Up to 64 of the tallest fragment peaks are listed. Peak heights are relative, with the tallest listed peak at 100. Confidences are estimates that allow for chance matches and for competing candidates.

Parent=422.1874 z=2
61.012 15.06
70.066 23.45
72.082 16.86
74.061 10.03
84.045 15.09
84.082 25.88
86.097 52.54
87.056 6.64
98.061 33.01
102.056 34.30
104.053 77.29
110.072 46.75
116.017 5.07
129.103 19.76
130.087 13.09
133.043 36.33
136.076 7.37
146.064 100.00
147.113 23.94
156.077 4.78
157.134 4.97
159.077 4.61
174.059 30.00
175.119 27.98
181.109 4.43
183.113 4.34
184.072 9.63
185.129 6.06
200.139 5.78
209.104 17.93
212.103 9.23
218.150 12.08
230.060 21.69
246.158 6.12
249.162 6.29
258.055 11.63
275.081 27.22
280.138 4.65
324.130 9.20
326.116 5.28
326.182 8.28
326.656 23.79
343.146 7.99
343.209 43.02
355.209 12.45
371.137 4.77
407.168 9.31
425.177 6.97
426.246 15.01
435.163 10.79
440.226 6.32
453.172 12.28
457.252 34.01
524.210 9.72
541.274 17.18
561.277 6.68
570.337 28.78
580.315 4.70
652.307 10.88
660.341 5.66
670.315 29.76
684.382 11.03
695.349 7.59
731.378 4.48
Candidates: {"[+42.0106]-MEDAHAK": "confident"}
PTMs: acetylation on the N-terminus; Formula: C34H54N10O13S; Monoisotopic mass: 842.3593 Da; Share of listed intensity explained: 48%; Bond coverage: 6 of 6; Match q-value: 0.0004; Residues the ladder does not order: none
Fragment assignments: [(147.113, "y1"), (218.150, "y2"), (355.209, "y3"), (426.246, "y4"), (541.274, "y5"), (670.315, "y6"), (174.059, "b1"), (129.103, "y1-H2O"), (130.087, "y1-NH3"), (200.139, "y2-H2O"), (652.307, "y6-H2O"), (326.656, "y6-H2O++"), (146.064, "a1"), (280.138, "internal-AHA"), (324.130, "internal-DAH"), (453.172, "internal-EDAH"), (84.045, "imm. E-H2O"), (84.082, "imm. K-NH3"), (102.056, "imm. E"), (104.053, "imm. M"), (110.072, "imm. H")]
Looks chimeric with: C[+57.0215]NINPAR/2 at m/z 422.71, with y1 175.119, y2 246.158, b2 275.081, y3 343.209, y4 457.252, y5 570.337, y6 684.382

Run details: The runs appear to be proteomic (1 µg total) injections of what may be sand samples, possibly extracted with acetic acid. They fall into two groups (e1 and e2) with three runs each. Enzyme used for proteolysis: trypsin. Fragmented using HCD.